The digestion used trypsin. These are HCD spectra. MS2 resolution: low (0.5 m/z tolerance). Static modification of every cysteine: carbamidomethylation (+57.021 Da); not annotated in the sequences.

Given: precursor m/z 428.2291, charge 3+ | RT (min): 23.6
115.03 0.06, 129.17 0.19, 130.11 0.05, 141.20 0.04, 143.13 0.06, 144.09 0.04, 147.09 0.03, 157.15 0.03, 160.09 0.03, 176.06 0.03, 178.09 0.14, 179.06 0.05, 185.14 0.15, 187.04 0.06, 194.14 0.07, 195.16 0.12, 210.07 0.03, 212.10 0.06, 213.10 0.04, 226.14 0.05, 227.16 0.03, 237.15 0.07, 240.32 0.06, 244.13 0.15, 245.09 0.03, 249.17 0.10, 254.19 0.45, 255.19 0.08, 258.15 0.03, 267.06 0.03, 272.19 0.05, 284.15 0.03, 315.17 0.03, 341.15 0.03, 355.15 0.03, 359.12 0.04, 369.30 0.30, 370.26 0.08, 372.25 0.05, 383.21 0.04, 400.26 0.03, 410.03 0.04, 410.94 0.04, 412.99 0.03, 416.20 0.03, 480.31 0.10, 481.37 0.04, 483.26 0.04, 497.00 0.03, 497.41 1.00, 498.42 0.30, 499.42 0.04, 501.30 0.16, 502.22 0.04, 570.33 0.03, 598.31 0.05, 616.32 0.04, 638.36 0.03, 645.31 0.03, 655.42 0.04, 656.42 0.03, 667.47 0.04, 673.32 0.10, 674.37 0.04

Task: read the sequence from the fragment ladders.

The precursor has m/z 428.2291 and charge 3+, which gives a neutral mass of 1281.665 Da.

Take water plus a proton (19.018) as the start and read the y series from the C-terminus:
y1 147.09: +128.07 = K/Q
y2 244.13: +97.04 = P
y3 400.26: +156.13 = R
y4 497.41: +97.15 = P
y6 667.47: +170.06 = a gap (could be A + V, or G + L/I, in either order)
Last y ion to MH+: 615.20 = a stretch of undetermined residues

The b series goes from the N-terminus, and its starting value is a proton (1.007):
b2 258.15: +257.14 = a gap (could be A + W, or C(+57.02) + P, or E + K/Q, or R + T, in either order)
b3 315.17: +57.02 = G
b4 372.25: +57.08 = G
b5 501.30: +129.05 = E
b6 616.32: +115.02 = D
b7 673.32: +57.00 = G

Across the two ladders, b 673.32 to the complement of y 497.41: 112.95 = L/I

From these steps alone: [257.14 Da]GGEDGLPRP(K/Q). I and L are not distinguished.

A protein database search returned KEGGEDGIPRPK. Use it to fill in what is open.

KE weighs 257.138, for the gap of 257.14.
The peptide's calculated mass is 1281.668 Da.

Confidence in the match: 0.99
Ions assigned: 147.09 (y1), 244.13 (y2), 400.26 (y3), 497.41 (y4), 249.17 (y4 2+), 667.47 (y6), 258.15 (b2), 315.17 (b3), 372.25 (b4), 501.30 (b5), 616.32 (b6), 673.32 (b7), 129.17 (y1-H2O), 480.31 (y4-NH3), 481.37 (y4-NH3 isotope), 498.42 (y4 isotope), 502.22 (b5 isotope), 674.37 (b7 isotope)